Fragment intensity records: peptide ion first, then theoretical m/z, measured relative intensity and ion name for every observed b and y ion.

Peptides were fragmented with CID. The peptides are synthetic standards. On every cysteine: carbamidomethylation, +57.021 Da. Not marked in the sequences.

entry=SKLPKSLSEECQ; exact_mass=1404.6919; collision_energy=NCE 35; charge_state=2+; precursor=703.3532
216.134/12.00 = b2
307.107/13.00 = y2
329.218/22.00 = b3
426.271/4.00 = b4
436.150/7.00 = y3
539.248/8.00 = y9 2+
550.303/5.00 = b10 2+
554.366/8.00 = b5
565.192/3.00 = y4
595.790/12.00 = y10 2+
630.319/23.00 = b11 2+
641.398/7.00 = b6
652.224/16.00 = y5
659.837/13.00 = y11 2+
754.482/28.00 = b7
765.308/4.00 = y6
841.514/7.00 = b8
852.340/15.00 = y7
970.557/15.00 = b9
980.435/3.00 = y8
1077.488/100.00 = y9
1099.599/26.00 = b10
1190.572/22.00 = y10
1259.630/11.00 = b11
END

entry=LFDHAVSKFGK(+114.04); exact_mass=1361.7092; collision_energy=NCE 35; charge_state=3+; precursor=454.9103
233.126/14.28 = y3 2+
261.156/11.69 = y1
292.645/3.90 = b5 2+
318.177/2.60 = y2
340.690/7.79 = y5 2+
342.179/6.49 = b6 2+
376.187/2.60 = b3
385.695/2.60 = b7 2+
390.224/1.30 = y6 2+
425.743/1.30 = y7 2+
465.246/5.20 = y3
494.272/11.69 = y8 2+
513.246/2.60 = b4
523.277/19.48 = b9 2+
551.788/36.37 = b10 2+
584.283/2.60 = b5
593.341/1.30 = y4
625.320/100.00 = y10 2+
680.373/9.09 = y5
683.351/3.90 = b6
770.383/2.60 = b7
779.441/2.60 = y6
850.478/1.30 = y7
898.478/1.30 = b8
END

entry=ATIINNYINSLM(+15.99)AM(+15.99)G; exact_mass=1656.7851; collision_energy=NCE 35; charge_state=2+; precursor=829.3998
286.176/2.78 = b3
294.112/8.33 = y3
399.260/5.55 = b4
441.147/25.00 = y4
513.303/5.55 = b5
554.231/11.11 = y5
627.346/11.11 = b6
641.263/86.13 = y6
755.306/100.00 = y7
790.409/25.00 = b7
868.390/47.22 = y8
903.493/27.78 = b8
1017.536/16.66 = b9
1031.454/13.89 = y9
1104.568/5.55 = b10
1145.497/8.33 = y10
1217.652/16.66 = b11
1259.539/16.66 = y11
1364.688/11.11 = b12
1372.624/5.55 = y12
1435.725/8.33 = b13
1485.708/11.11 = y13
END

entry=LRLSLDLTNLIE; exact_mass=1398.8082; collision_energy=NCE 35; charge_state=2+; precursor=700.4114
261.145/8.00 = y2
374.229/2.00 = y3
383.277/2.00 = b3
456.779/1.00 = b8 2+
470.309/2.00 = b4
488.271/3.00 = y4
513.801/18.01 = b9 2+
570.343/97.02 = b10 2+
583.393/7.00 = b5
589.319/4.00 = y5
626.885/100.00 = b11 2+
643.869/5.00 = y11 2+
811.504/10.00 = b7
817.430/3.00 = y7
912.551/9.00 = b8
930.514/2.00 = y8
1017.546/2.00 = y9
1026.594/17.00 = b9
1130.630/1.00 = y10
1139.678/48.00 = b10
1252.762/4.00 = b11
END

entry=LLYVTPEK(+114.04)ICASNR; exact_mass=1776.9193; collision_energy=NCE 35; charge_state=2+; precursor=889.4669
376.194/5.00 = y3
390.239/13.00 = b3
447.231/5.00 = y4
489.307/5.00 = b4
546.267/1.00 = y8 2+
586.340/1.00 = b9 2+
590.355/13.00 = b5
594.793/29.00 = y9 2+
607.262/15.00 = y5
645.317/24.00 = y10 2+
687.408/1.00 = b6
694.851/11.00 = y11 2+
720.346/12.00 = y6
776.383/25.00 = y12 2+
816.450/3.00 = b7
832.925/11.00 = y13 2+
962.484/5.00 = y7
1058.588/3.00 = b8
1091.526/3.00 = y8
1171.672/7.00 = b9
1188.579/100.00 = y9
1289.627/43.99 = y10
1331.703/1.00 = b10
1388.695/6.00 = y11
1402.740/2.00 = b11
1551.758/2.00 = y12
END

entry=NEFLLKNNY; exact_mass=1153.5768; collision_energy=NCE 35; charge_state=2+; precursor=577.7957
182.081/10.00 = y1
244.093/38.99 = b2
296.124/9.00 = y2
373.216/3.00 = b6 2+
391.161/73.00 = b3
410.167/12.00 = y3
430.237/3.00 = b7 2+
456.253/9.00 = y7 2+
487.259/100.00 = b8 2+
504.245/66.02 = b4
520.774/20.00 = y8 2+
538.262/81.01 = y4
617.329/52.00 = b5
651.346/89.99 = y5
745.424/11.00 = b6
764.430/62.01 = y6
859.467/16.00 = b7
911.499/83.98 = y7
973.510/27.00 = b8
END

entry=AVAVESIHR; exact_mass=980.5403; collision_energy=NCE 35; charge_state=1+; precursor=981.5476
312.178/4.00 = y2
341.218/3.00 = b4
425.262/5.00 = y3
470.261/3.00 = b5
512.294/100.00 = y4
557.293/7.00 = b6
641.337/5.00 = y5
670.377/6.00 = b7
740.405/5.00 = y6
807.436/52.98 = b8
811.442/8.00 = y7
END

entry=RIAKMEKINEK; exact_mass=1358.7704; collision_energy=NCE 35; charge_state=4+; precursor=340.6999
147.113/14.28 = y1
171.118/3.57 = b3 2+
195.603/3.57 = y3 2+
211.131/3.57 = y5 3+
235.166/8.93 = b4 2+
243.807/5.36 = b6 3+
252.145/10.71 = y4 2+
254.145/1.79 = y6 3+
270.192/28.56 = b2
276.155/7.14 = y2
286.506/5.36 = b7 3+
297.825/64.31 = y7 3+
300.686/14.28 = b5 2+
316.192/10.71 = y5 2+
324.200/32.15 = b8 3+
341.230/3.57 = b3
362.215/3.57 = b9 3+
364.202/7.14 = y9 3+
365.207/7.14 = b6 2+
380.714/23.22 = y6 2+
390.198/35.72 = y3
401.897/7.14 = y10 3+
405.229/32.15 = b10 3+
429.255/39.28 = b7 2+
446.234/100.00 = y7 2+
469.325/50.00 = b4
485.797/7.14 = b8 2+
503.282/14.28 = y4
510.281/12.50 = y8 2+
542.818/5.36 = b9 2+
545.800/3.57 = y9 2+
631.377/8.93 = y5
END

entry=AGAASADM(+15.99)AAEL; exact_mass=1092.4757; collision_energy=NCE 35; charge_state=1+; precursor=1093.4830
403.219/2.00 = y4
544.236/3.00 = b7
550.254/5.00 = y5
665.281/6.00 = y6
691.272/10.00 = b8
736.318/3.00 = y7
762.309/22.00 = b9
823.350/11.00 = y8
833.346/39.99 = b10
894.387/9.00 = y9
962.388/100.00 = b11
965.424/4.00 = y10
END